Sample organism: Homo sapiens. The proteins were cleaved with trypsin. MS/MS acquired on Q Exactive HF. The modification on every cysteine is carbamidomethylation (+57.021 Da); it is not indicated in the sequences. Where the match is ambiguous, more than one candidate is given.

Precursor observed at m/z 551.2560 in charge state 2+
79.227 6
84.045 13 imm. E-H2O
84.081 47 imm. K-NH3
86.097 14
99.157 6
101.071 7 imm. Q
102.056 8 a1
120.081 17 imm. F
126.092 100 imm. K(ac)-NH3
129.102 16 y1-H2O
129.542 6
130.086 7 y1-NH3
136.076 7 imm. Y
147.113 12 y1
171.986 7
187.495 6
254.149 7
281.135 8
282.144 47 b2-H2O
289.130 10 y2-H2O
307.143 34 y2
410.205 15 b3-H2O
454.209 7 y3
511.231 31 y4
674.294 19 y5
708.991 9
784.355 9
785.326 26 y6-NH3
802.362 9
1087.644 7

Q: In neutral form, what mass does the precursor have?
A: The m/z less the proton mass (1.00728), all multiplied by 2, is 1100.497 Da.

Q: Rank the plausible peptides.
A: EK[+42.0106]QYGFCK
Match probability: 0.99

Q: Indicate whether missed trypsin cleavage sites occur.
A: No site was missed.

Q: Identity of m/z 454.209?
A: The peak at m/z 454.209 is the ion y3, which here means the last 3 residues (FCK), charge 1+.

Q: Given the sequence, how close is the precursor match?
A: Error in ppm: +1.2 (calculated m/z 551.2553).